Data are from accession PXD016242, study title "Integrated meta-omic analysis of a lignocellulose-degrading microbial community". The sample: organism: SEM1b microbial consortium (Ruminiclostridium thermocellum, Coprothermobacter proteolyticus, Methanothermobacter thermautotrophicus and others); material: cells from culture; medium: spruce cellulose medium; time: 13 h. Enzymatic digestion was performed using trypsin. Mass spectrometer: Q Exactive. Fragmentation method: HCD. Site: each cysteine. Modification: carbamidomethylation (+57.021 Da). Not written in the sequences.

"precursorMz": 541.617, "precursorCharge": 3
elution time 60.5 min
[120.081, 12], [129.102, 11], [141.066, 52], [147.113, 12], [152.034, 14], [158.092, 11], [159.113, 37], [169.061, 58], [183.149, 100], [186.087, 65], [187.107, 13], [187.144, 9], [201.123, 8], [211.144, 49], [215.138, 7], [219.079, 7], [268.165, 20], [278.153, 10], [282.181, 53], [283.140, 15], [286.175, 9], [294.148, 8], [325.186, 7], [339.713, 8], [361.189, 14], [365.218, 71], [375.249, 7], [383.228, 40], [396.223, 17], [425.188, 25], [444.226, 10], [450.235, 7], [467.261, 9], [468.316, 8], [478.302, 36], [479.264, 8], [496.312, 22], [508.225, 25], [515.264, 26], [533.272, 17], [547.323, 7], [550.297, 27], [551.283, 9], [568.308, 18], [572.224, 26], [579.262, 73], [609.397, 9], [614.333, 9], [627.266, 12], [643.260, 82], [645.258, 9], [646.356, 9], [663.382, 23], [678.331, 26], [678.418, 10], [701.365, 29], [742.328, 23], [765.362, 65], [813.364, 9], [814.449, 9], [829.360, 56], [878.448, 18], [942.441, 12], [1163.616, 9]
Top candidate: ANPIATILSVAM[Oxidation]M[Oxidation]MK (prob. 50%); alternatively ANPIATILSVAM[Oxidation]MM[Oxidation]K (prob. 45%)
Protein match: 3-isopropylmalate dehydrogenase (leuB, A3DHI2)
Location: 294-308
Neutral mass: 1621.829 Da
Fragment assignments (top candidate): y1-H2O at 129.102; y1 at 147.113; a2 at 158.092; b2-NH3 at 169.061; b2 at 186.087; IAT-H2O internal at 268.165; y2 at 278.153; PIA internal at 282.181; b3 at 283.140; IAT internal at 286.175; NPI internal at 325.186; y3-CH4SO at 361.189; PIAT internal at 383.228; b4 at 396.223; y3 at 425.188; b5-NH3 at 450.235; b5 at 467.261; PIATI internal at 496.312; y4-CH4SO at 508.225; b6-H2O at 550.297; b6-NH3 at 551.283; b6 at 568.308; y4 at 572.224; y5-CH4SO at 579.262; PIATIL internal at 609.397; y5 at 643.260; b7-H2O at 663.382; y6-CH4SO at 678.331; y6 at 742.328; y7-CH4SO at 765.362; y7 at 829.360; y8-CH4SO at 878.448; y8 at 942.441; y11-CH4SO at 1163.616